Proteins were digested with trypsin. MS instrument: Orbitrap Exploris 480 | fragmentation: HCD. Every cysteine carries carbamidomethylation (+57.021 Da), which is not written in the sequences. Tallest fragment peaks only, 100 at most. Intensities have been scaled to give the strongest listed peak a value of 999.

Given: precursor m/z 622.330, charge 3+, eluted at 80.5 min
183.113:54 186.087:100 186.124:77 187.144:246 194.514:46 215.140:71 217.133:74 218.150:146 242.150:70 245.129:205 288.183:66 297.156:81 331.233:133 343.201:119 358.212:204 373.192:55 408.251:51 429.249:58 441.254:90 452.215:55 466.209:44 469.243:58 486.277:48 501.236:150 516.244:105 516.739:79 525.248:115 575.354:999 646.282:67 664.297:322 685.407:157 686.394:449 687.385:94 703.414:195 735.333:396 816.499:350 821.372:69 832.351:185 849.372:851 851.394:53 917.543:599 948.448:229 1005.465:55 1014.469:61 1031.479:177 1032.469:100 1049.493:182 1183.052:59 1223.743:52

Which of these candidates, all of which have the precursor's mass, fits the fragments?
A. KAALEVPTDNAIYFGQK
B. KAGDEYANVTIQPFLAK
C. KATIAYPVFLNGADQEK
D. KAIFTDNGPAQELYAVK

KAGDEYANVTIQPFLAK, candidate B. The number of matched b and y ions is 0 for A, 14 for B, 0 for C and 0 for D.

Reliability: 0.99
Peaks accounted for:
- b2-NH3, 183.11
- int AN, 186.09
- int TI-CO, 187.14
- int TI, 215.14
- int PF-CO, 217.13
- y2, 218.15
- int IQ, 242.15
- int PF, 245.13
- y5++, 288.18
- y3, 331.23
- int PFL, 358.21
- int PFLA, 429.25
- b9-NH3++, 466.21
- b5, 501.24
- b10-H2O++, 516.24
- b10-NH3++, 516.74
- b10++, 525.25
- y5, 575.35
- b6-H2O, 646.28
- b6, 664.30
- y6-NH3, 686.39
- y6, 703.41
- b7, 735.33
- y7, 816.50
- b8-NH3, 832.35
- b8, 849.37
- y8, 917.54
- b9, 948.45
- b10-H2O, 1031.48
- b10-NH3, 1032.47
- b10, 1049.49